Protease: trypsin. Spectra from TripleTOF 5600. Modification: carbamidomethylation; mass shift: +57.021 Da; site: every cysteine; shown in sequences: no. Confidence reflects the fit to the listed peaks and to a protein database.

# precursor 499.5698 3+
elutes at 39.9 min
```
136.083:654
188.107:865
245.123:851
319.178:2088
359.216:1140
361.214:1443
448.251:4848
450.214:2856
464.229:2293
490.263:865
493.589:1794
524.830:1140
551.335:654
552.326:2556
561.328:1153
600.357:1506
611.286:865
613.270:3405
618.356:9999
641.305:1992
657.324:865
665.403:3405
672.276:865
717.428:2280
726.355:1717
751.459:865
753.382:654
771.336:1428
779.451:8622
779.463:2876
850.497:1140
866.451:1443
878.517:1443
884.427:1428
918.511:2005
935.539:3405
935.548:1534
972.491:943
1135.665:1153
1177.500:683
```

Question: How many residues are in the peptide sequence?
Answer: 13 residues in total.

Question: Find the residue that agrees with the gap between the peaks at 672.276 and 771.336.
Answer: The step is 99.060; valine (V) has residue mass 99.068 and matches it.

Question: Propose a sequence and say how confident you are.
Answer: NTGDHFVLYMGSR
Estimated probability: 99%

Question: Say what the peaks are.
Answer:
| m/z | ion |
|---|---|
| 245.123 | a3 |
| 319.178 | y3 |
| 450.214 | y4 |
| 613.270 | y5 |
| 641.305 | y11^2+ |
| 672.276 | b6 |
| 726.355 | y6 |
| 771.336 | b7 |
| 884.427 | b8 |
| 972.491 | y8 |

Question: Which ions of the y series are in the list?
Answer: y3, y4, y5, y6, y8 and y11.

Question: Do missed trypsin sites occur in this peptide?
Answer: It has none.

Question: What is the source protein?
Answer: Laminin subunit alpha-5 (Lama5, Q61001), residues 2780 to 2792; it is shared, with other genes numbering 1.